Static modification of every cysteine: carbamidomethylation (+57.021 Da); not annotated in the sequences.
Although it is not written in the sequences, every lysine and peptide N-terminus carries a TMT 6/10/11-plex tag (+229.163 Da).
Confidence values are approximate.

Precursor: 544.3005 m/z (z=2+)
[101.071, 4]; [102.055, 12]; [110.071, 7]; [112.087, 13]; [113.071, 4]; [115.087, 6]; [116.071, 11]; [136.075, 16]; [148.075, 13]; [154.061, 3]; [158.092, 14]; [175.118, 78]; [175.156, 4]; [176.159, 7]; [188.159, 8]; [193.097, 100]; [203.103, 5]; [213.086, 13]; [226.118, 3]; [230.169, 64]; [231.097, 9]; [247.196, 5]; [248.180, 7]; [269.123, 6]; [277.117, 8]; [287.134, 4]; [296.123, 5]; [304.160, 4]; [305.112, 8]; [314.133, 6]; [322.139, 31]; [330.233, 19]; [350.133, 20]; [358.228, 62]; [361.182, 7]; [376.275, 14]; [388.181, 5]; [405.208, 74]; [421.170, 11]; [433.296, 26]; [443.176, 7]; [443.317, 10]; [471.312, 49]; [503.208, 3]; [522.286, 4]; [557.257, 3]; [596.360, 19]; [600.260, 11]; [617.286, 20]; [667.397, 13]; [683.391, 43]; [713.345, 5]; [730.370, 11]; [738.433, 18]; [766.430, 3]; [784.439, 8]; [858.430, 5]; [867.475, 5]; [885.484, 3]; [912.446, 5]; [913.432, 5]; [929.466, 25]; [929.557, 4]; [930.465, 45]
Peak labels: y1 175.118; y2 304.160; y3 405.208; y5 617.286; y6 730.370; b1 358.228; b2 471.312; b4 683.391; b5 784.439; y1-NH3 158.092; y2-NH3 287.134; y3-NH3 388.181; y4-NH3 503.208; y5-NH3 600.260; y6-NH3 713.345; b5-H2O 766.430; a1 330.233; a2 443.317; int TE-CO 203.103; int PD 213.086; int TE 231.097; int PDT-H2O 296.123; int PDT 314.133; int PDTE 443.176; immonium Q 101.071; immonium E 102.055; immonium R-NH3 112.087; cleaved tag 230.169
Putative peptide: QLPDTER (very high)
Molecular formula: C43[13C]4H79N12[15N]O16; Theoretical neutral mass: 1086.5872 Da; Error: -0.7 ppm; Matched intensity: 54%; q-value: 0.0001; Protein: Protein Aster-B (GRAMD1B, Q3KR37); Residues: 104-110; Taxon: Homo sapiens; Measured neutral mass: 1086.586 Da; Order taken from the database: P3-D4

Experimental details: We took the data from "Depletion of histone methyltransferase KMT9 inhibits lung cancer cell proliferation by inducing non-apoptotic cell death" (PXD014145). Sample origin: Homo sapiens. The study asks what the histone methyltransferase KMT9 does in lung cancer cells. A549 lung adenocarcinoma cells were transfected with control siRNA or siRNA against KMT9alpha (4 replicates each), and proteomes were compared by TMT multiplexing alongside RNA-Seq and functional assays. Cells lysed in RapiGest/HEPES, reduced (DTT), alkylated (iodoacetamide), two-step trypsin digestion, iST desalting, TMT-10plex labelling, high-pH reversed-phase fractionation; nanoLC C18 on Q Exactive Plus, DDA top-10. Sample details: strain: A549; material: cells; time: 3 days after transfection; medium: DMEM with 10% fetal calf serum; mixed conditions: siControl and siKMT9alpha knock-down, 4 replicates each. The protease used was trypsin. MS/MS fragmentation: HCD.